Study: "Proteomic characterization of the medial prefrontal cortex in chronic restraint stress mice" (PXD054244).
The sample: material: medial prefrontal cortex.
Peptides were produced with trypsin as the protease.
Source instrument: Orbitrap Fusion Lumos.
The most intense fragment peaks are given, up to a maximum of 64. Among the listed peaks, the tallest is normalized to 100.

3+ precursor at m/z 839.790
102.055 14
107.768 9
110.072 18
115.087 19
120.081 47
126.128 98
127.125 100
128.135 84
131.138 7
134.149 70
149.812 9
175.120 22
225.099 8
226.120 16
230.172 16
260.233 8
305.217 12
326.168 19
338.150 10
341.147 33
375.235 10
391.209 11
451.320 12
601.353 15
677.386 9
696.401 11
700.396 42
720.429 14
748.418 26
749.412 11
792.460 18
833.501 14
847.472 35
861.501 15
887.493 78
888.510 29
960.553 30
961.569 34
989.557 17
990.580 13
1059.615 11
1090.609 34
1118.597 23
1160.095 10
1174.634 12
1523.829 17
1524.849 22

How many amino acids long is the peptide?
The peptide has 21 residues.

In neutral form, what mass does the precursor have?
2516.348 Da = 3 × (m/z − 1.00728).

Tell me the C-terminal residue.
Arginine [R].

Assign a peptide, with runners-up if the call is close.
FSRPIFIQEPQDVIFPLDLSR 0.99

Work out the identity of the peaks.
120.08 → imm. F
700.40 → y6
847.47 → y7
961.57 → a8
1090.61 → a9
341.15 → int(PQD)
960.55 → y8
748.42 → b6
1118.60 → b9
175.12 → y1
989.56 → b8
861.50 → b7
601.35 → b5
102.06 → imm. E
833.50 → a7
1174.63 → y10
391.21 → b3
1059.62 → y9
375.24 → y3

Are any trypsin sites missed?
Zero.